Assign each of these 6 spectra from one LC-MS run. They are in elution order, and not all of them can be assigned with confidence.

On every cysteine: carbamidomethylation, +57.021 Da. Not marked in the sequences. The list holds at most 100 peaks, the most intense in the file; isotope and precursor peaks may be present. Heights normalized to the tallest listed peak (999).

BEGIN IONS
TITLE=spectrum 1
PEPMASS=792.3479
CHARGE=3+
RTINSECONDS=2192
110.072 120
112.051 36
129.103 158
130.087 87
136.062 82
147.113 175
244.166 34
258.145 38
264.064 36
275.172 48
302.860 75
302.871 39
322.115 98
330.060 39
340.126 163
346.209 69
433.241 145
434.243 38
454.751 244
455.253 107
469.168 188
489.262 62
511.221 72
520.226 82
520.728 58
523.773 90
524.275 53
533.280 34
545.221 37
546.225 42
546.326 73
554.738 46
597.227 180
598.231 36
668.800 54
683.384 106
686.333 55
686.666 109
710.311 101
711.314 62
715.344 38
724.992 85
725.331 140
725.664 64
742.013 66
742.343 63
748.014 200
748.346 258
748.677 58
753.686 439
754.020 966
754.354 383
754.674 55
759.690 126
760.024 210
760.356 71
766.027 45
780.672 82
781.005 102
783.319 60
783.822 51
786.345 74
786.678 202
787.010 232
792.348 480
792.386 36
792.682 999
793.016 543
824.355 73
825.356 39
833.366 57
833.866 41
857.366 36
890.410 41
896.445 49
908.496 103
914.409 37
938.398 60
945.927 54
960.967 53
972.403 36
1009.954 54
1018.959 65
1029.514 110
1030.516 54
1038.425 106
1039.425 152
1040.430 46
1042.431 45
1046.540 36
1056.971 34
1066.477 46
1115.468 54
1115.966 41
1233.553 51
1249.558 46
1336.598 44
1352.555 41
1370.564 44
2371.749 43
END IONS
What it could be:
1. DSHEQLNNTSSSS(+79.97)PQHLSAQK (98%)
Peak annotations:
| m/z | ion |
|---|---|
| 110.07 | Imm-H |
| 129.10 | y1-H2O |
| 130.09 | y1-NH3 |
| 147.11 | y1 |
| 258.15 | y2-NH3 |
| 275.17 | y2 |
| 322.12 | b3-H2O |
| 340.13 | b3 |
| 346.21 | y3 |
| 433.24 | y4 |
| 434.24 | y4 isotope |
| 454.75 | y8++ |
| 455.25 | y8++ isotope |
| 469.17 | b4 |
| 489.26 | y9-H3PO4++ |
| 511.22 | b9-H2O++ |
| 520.23 | b9++ |
| 520.73 | b9++ isotope |
| 546.33 | y5 |
| 554.74 | b10-H2O++ |
| 597.23 | b5 |
| 598.23 | b5 isotope |
| 668.80 | y12++ |
| 683.38 | y6 |
| 710.31 | b6 |
| 711.31 | b6 isotope |
| 724.99 | y19+++ |
| 725.33 | y19+++ isotope |
| 725.66 | y19+++ 2nd isotope |
| 759.69 | precursor-H3PO4+++ |
| 760.02 | precursor-H3PO4+++ isotope |
| 760.36 | precursor-H3PO4+++ 2nd isotope |
| 786.35 | precursor-H2O+++ |
| 786.68 | precursor-NH3+++ |
| 787.01 | precursor-NH3+++ isotope |
| 792.35 | precursor+++ |
| 792.68 | precursor+++ isotope |
| 793.02 | precursor+++ 2nd isotope |
| 824.36 | b7 |
| 825.36 | b7 isotope |
| 833.37 | y15++ |
| 833.87 | y15++ isotope |
| 908.50 | y8 |
| 938.40 | b8 |
| 1009.95 | y18-NH3++ |
| 1042.43 | b19-NH3++ |
| 1249.56 | y11 |
| 1336.60 | y12 |

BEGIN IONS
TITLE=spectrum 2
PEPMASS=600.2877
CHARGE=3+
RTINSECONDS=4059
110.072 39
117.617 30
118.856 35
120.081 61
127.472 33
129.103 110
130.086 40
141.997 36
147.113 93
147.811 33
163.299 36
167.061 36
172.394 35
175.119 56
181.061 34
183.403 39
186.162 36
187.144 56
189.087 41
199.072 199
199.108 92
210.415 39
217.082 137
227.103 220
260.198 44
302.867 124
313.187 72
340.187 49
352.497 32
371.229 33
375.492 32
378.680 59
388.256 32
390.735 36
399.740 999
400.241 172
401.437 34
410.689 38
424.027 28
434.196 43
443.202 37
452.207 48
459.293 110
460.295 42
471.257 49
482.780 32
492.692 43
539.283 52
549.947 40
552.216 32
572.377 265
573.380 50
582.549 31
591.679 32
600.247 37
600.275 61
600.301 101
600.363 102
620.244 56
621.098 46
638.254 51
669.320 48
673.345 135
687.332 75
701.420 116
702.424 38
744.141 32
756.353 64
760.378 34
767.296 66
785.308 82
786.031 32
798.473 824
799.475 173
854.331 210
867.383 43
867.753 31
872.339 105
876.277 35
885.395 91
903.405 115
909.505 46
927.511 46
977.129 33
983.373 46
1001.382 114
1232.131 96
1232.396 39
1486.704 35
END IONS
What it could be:
1. KVSS(+79.97)SSESEPELAQLK (35%)
2. KVS(+79.97)SSSESEPELAQLK (35%)
3. KVSSS(+79.97)SESEPELAQLK (20%)
Peak annotations, taking the likeliest candidate:
| m/z | ion |
|---|---|
| 129.10 | y1-H2O |
| 130.09 | y1-NH3 |
| 147.11 | y1 |
| 189.09 | internal SE-CO |
| 199.07 | internal SE-H2O |
| 199.11 | internal EP-CO |
| 217.08 | internal SE |
| 227.10 | internal EP |
| 260.20 | y2 |
| 313.19 | internal LAQ |
| 340.19 | internal PEL |
| 371.23 | y3-NH3 |
| 388.26 | y3 |
| 390.74 | y7-H2O++ |
| 399.74 | y7++ |
| 400.24 | y7++ isotope |
| 452.21 | b9-H3PO4++ |
| 459.29 | y4 |
| 460.30 | y4 isotope |
| 471.26 | b5-H3PO4 |
| 539.28 | internal PELAQ |
| 572.38 | y5 |
| 573.38 | y5 isotope |
| 638.25 | b6-H2O |
| 687.33 | b7-H3PO4 |
| 701.42 | y6 |
| 702.42 | y6 isotope |
| 767.30 | b7-H2O |
| 785.31 | b7 |
| 798.47 | y7 |
| 799.48 | y7 isotope |
| 854.33 | b8-H2O |
| 872.34 | b8 |
| 903.41 | b9-H3PO4 |
| 909.51 | y8-H2O |
| 927.51 | y8 |
| 983.37 | b9-H2O |
| 1001.38 | b9 |

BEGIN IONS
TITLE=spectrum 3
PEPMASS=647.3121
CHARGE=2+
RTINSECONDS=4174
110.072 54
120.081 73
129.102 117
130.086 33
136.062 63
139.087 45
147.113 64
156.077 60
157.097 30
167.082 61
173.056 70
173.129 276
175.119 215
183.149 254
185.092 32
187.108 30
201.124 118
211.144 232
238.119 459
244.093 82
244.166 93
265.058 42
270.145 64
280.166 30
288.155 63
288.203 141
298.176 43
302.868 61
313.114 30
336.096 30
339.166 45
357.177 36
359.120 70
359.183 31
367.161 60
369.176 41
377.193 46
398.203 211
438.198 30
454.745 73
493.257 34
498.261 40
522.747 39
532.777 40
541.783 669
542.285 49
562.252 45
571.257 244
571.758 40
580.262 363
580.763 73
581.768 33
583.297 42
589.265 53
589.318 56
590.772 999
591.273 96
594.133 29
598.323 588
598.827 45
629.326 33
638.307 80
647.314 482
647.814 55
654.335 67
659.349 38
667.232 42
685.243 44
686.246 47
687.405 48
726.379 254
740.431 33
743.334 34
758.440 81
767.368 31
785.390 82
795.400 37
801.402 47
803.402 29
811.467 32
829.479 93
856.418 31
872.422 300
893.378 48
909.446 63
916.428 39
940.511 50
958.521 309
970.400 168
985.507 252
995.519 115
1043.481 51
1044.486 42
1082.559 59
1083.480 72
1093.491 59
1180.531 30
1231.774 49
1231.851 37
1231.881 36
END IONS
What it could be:
1. IPLS(+79.97)GSNQEIR (90%)
2. IPLSGS(+79.97)NQEIR (10%)
Peak annotations, taking the likeliest candidate:
| m/z | ion |
|---|---|
| 175.12 | y1 |
| 183.15 | a2 |
| 211.14 | b2 |
| 288.20 | y2 |
| 493.26 | y9-H3PO4++ |
| 541.78 | y10-H3PO4++ |
| 542.29 | y10-H3PO4++ isotope |
| 590.77 | y10++ |
| 591.27 | y10++ isotope |
| 598.32 | precursor-H3PO4++ |
| 598.83 | precursor-H3PO4++ isotope |
| 638.31 | precursor-H2O++ |
| 647.31 | precursor++ |
| 647.81 | precursor++ isotope |
| 659.35 | y5 |
| 785.39 | y7-H2O |
| 803.40 | y7 |
| 872.42 | y8-H3PO4 |
| 970.40 | y8 |
| 985.51 | y9-H3PO4 |
| 1082.56 | y10-H3PO4 |
| 1083.48 | y9 |
| 1180.53 | y10 |

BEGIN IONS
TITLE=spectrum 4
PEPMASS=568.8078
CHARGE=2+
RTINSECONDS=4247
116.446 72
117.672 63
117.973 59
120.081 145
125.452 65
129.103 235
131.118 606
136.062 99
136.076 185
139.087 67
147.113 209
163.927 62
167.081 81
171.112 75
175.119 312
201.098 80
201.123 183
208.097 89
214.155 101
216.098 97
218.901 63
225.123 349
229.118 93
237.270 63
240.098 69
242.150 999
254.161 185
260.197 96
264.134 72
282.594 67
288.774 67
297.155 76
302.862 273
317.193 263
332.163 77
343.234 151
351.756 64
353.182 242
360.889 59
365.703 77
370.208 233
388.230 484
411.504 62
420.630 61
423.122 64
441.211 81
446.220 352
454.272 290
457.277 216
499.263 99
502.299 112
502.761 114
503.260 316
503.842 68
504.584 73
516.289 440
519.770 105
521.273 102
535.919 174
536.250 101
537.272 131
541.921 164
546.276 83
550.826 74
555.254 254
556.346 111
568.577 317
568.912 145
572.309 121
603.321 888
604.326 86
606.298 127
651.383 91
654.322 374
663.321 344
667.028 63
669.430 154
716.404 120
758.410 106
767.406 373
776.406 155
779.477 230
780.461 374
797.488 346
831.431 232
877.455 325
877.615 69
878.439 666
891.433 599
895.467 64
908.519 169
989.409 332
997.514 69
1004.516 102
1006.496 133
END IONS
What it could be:
1. IQQLVNT(+79.97)LK (99%)
Peak annotations:
| m/z | ion |
|---|---|
| 129.10 | y1-H2O |
| 147.11 | y1 |
| 214.16 | a2 |
| 225.12 | b2-NH3 |
| 242.15 | b2 |
| 260.20 | y2 |
| 343.23 | y3-H3PO4 |
| 353.18 | b3-NH3 |
| 370.21 | b3 |
| 441.21 | y3 |
| 457.28 | y4-H3PO4 |
| 503.26 | y8-H2O++ |
| 555.25 | y4 |
| 556.35 | y5-H3PO4 |
| 654.32 | y5 |
| 669.43 | y6-H3PO4 |
| 767.41 | y6 |
| 797.49 | y7-H3PO4 |
| 877.46 | y7-H2O |
| 878.44 | y7-NH3 |
| 895.47 | y7 |
| 1006.50 | y8-NH3 |

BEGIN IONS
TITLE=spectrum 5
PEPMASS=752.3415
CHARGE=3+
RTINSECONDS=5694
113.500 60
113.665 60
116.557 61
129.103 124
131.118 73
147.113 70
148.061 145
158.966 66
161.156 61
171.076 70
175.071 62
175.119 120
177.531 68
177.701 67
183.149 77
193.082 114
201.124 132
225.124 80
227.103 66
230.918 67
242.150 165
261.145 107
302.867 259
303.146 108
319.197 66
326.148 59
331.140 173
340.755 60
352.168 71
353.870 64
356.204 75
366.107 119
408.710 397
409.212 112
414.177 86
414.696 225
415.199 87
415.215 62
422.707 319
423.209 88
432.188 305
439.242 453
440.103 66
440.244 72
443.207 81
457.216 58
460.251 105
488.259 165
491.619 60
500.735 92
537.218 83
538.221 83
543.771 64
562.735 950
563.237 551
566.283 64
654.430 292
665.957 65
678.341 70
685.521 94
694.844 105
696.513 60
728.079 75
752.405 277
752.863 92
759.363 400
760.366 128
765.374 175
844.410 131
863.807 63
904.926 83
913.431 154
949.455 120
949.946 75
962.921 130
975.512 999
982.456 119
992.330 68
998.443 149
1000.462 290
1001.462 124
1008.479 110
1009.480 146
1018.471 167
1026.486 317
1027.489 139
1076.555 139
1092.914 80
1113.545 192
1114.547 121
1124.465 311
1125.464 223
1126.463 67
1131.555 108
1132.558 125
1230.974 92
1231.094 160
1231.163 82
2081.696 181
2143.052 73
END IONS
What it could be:
1. RAQT(+79.97)PPISSLPTS(+79.97)PSDEVGR (98%)
Peak annotations:
| m/z | ion |
|---|---|
| 175.12 | y1 |
| 356.20 | b3 |
| 366.11 | internal PTS(+79.97) |
| 414.70 | y8-H3PO4++ |
| 415.20 | y8-H3PO4++ isotope |
| 422.71 | b7++ |
| 423.21 | b7++ isotope |
| 439.24 | b4-H3PO4 |
| 440.24 | b4-H3PO4 isotope |
| 457.22 | b8-H2O++ |
| 460.25 | y4 |
| 500.74 | b9-H2O++ |
| 537.22 | b4 |
| 562.74 | y10++ |
| 563.24 | y10++ isotope |
| 566.28 | b10++ |
| 759.36 | y7 |
| 760.37 | y7 isotope |
| 844.41 | b7 |
| 913.43 | b8-H2O |
| 1000.46 | b9-H2O |
| 1001.46 | b9-H2O isotope |
| 1018.47 | b9 |
| 1026.49 | y10-H3PO4 |
| 1027.49 | y10-H3PO4 isotope |
| 1113.55 | b10-H2O |
| 1114.55 | b10-H2O isotope |
| 1124.47 | y10 |
| 1125.46 | y10 isotope |
| 1126.46 | y10 2nd isotope |
| 1131.56 | b10 |
| 1132.56 | b10 isotope |

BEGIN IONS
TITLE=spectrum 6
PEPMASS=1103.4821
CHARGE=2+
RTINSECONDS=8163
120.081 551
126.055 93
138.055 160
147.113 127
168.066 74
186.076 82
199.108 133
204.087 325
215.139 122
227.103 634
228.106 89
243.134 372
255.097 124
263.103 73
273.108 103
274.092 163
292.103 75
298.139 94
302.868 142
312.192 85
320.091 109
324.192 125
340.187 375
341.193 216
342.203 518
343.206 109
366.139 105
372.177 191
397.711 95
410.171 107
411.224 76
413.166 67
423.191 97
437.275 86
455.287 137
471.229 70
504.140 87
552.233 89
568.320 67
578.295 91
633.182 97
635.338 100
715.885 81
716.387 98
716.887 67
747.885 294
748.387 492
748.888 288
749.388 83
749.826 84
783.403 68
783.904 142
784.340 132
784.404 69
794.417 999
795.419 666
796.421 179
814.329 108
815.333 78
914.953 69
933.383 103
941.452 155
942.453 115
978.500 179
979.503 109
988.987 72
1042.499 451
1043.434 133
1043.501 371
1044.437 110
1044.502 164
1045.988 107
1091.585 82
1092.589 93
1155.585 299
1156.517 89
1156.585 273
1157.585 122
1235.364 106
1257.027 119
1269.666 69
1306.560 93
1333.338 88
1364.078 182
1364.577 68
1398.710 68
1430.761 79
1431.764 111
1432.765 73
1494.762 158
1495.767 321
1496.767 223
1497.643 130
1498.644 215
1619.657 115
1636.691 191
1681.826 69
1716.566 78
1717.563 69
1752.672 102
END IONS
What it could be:
1. ELVLSS(+79.97)PEDLTQDFEEM(+15.99)K (70%)
2. ELVLS(+79.97)SPEDLTQDFEEM(+15.99)K (30%)
Peak annotations, taking the likeliest candidate:
| m/z | ion |
|---|---|
| 120.08 | Imm-F |
| 147.11 | y1 |
| 215.14 | a2 |
| 243.13 | b2 |
| 324.19 | b3-H2O |
| 342.20 | b3 |
| 343.21 | b3 isotope |
| 423.19 | y3 |
| 437.28 | b4-H2O |
| 455.29 | b4 |
| 552.23 | y4 |
| 814.33 | y6 |
| 815.33 | y6 isotope |
| 1043.43 | y8 |
| 1044.44 | y8 isotope |
| 1156.52 | y9 |
| 1497.64 | y12 |
| 1498.64 | y12 isotope |

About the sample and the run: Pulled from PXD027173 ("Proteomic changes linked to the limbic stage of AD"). The sample was sourced from Homo sapiens. Experimental condition: material: brain tissue, entorhinal cortex; clinical group: Alzheimer's disease (Braak stage III-IV); extract: Fe(III)-IMAC phosphopeptide enrichment. The protease used was trypsin. Which instrument and fragmentation? Q Exactive HF and HCD.